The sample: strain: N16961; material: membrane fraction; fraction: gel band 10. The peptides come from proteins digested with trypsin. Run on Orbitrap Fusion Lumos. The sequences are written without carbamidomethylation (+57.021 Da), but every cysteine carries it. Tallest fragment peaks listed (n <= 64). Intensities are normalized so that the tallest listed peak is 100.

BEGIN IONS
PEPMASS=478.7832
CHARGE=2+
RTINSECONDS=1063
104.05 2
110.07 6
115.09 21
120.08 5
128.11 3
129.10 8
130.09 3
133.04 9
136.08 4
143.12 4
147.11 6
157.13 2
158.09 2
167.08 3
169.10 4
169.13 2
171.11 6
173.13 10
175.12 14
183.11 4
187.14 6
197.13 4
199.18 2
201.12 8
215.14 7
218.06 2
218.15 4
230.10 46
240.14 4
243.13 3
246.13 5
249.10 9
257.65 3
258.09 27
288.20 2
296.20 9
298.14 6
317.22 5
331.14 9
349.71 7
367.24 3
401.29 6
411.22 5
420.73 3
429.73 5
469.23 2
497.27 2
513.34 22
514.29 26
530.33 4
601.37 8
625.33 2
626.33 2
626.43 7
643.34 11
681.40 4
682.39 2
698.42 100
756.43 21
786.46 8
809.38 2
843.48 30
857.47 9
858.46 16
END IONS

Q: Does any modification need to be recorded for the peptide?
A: None.

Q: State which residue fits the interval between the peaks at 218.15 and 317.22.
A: The residue mass of valine (V) is 99.07, which matches the gap of 99.07.

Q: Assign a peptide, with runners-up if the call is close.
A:
#1 IGCLPVVAK (confidence 99%)

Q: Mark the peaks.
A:
129.10 y1-H2O
130.09 y1-NH3
133.04 imm C(cam)
143.12 a2
147.11 y1
171.11 b2
201.12 y2-NH3
218.15 y2
317.22 y3
331.14 b3
513.34 y5
626.43 y6
786.46 y7
843.48 y8